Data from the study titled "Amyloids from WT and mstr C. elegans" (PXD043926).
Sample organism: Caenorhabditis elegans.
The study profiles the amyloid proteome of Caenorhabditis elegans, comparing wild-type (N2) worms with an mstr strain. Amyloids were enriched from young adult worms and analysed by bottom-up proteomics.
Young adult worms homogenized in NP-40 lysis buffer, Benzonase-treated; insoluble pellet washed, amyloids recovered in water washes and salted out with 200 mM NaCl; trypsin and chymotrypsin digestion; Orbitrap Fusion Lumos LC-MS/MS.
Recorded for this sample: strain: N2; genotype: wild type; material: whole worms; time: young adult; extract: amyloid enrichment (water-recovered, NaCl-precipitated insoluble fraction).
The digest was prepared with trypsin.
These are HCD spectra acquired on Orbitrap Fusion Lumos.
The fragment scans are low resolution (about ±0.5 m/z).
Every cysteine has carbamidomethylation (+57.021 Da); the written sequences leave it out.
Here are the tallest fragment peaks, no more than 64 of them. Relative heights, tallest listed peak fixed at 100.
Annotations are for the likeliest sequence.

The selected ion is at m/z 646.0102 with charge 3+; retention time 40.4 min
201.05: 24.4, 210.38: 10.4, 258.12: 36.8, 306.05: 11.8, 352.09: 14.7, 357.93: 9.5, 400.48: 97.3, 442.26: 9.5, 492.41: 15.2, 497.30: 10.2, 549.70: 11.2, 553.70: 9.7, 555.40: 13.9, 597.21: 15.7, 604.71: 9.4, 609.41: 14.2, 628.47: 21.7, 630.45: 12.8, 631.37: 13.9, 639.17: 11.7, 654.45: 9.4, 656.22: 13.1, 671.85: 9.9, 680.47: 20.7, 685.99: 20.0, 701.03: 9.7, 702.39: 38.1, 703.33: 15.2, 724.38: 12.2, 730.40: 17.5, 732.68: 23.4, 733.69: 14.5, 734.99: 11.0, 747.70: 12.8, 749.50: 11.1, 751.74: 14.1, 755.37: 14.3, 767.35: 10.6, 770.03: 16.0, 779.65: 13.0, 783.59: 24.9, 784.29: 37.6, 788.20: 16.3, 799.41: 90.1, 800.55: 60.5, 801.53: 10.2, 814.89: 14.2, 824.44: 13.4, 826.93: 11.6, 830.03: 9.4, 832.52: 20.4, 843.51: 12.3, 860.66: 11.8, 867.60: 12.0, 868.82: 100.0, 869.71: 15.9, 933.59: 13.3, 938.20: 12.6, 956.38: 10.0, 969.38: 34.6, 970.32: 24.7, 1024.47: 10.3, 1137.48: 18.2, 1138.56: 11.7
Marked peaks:
201.05	b2
258.12	b3
306.05	y2
400.48	y6(2+)
702.39	y5
703.33	y5+i
783.59	y13(2+)
799.41	y6
800.55	y6+i
868.82	y15(2+)
969.38	y8
970.32	y8+i
1024.47	b10
1137.48	b11
1138.56	b11+i
Proposed peptide: AEGLTGFYKGLPPLWMR, probability 99%
PTMs: none | Elemental formula: C92H138N22O22S | Precursor mass error: +0.6 ppm | Intensity explained: 47% | Cleavages seen: 8 of 16 | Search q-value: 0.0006 | Neutral mass: 1935.009 Da | Order taken from the database: A1-E2, T5-K9, P13-W15, M16-R17